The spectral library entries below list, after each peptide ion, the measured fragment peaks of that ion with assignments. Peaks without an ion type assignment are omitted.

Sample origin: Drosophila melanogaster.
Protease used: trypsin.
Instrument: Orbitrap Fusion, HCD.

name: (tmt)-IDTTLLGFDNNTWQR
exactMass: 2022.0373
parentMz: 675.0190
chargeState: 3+
masses: [120.081, 159.091, 175.119, 230.170, 263.102, 286.150, 303.177, 315.258, 343.253, 458.280, 472.229, 489.255, 541.317, 559.327, 590.303, 632.380, 642.364, 660.375, 687.319, 704.346, 745.464, 755.448, 773.459, 801.361, 818.388, 886.543, 916.389, 933.415, 943.564, 1080.482, 1119.492, 1120.479, 1137.504, 1250.587]
heights: [375, 59, 207, 157, 39, 81, 121, 48, 94, 222, 50, 172, 53, 213, 160, 165, 465, 999, 52, 117, 213, 157, 871, 88, 363, 153, 96, 332, 206, 119, 41, 118, 496, 80]
annotation: ["Imm-F", "Imm-W", "y1", "whole tag", "int. FD", "y2-NH3", "y2", "a1", "b1", "b2", "y3-NH3", "y3", "b3-H2O", "b3", "y4", "a4", "b4-H2O", "b4", "y5-NH3", "y5", "a5", "b5-H2O", "b5", "y6-NH3", "y6", "b6", "y7-NH3", "y7", "b7", "y8", "y9-H2O", "y9-NH3", "y9", "y10"]
Match probability: 99%

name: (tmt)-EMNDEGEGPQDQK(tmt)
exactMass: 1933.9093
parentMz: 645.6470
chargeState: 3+
masses: [155.082, 187.071, 226.119, 230.170, 244.093, 283.140, 331.218, 341.145, 359.213, 365.208, 376.276, 414.226, 422.740, 486.323, 487.308, 490.253, 504.334, 604.296, 619.362, 719.323, 730.393, 747.420, 820.371, 844.473, 848.366, 901.495, 905.387, 1006.435, 1034.430, 1091.451]
heights: [163, 120, 239, 761, 102, 76, 139, 103, 389, 75, 804, 125, 147, 61, 346, 215, 802, 229, 779, 999, 387, 250, 150, 142, 369, 89, 380, 257, 294, 220]
annotation: ["int. GP", "int. EG", "int. PQ", "whole tag", "int. QD", "int. GPQ", "a1", "int. PQD", "b1", "y4-H2O++", "y1", "y5-NH3++", "y5++", "y2-H2O", "y2-NH3", "b2", "y2", "b3", "y3", "b4", "y4-NH3", "y4", "a5", "y5", "b5", "y6", "b6", "a7", "b7", "b8"]
Match probability: 99%